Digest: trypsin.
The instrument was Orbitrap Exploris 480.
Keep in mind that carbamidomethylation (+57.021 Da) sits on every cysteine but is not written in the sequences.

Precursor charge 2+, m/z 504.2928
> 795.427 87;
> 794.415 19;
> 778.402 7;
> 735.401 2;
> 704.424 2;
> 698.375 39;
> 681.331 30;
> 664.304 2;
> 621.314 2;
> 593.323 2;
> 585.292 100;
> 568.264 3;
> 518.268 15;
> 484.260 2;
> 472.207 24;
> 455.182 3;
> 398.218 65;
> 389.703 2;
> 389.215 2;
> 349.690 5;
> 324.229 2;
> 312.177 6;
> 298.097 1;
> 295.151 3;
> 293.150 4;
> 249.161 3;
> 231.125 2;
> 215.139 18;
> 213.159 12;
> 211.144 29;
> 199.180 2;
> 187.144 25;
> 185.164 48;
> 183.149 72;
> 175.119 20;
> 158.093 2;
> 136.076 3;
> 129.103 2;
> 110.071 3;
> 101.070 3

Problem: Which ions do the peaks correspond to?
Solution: 175.119 [y1], 312.177 [y2], 472.207 [y3], 585.292 [y4], 293.150 [y4++], 698.375 [y5], 349.690 [y5++], 795.427 [y6], 398.218 [y6++], 213.159 [b2], 158.093 [y1-NH3], 295.151 [y2-NH3], 455.182 [y3-NH3], 568.264 [y4-NH3], 778.402 [y6-NH3], 389.703 [y6-NH3++], 185.164 [a2], 183.149 [int PI-CO], 211.144 [int PI], 298.097 [int CH], 324.229 [int PII], 484.260 [int PIIC], 621.314 [int PIICH], 110.071 [immonium H]

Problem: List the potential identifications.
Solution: LVPIICHR
Reliability: confident, 99%

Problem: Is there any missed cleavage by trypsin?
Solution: No missed cleavages.

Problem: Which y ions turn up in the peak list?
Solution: y1, y2, y3, y4, y5 and y6.

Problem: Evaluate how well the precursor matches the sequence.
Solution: The calculated m/z is 504.2946, so the error is -3.5 ppm.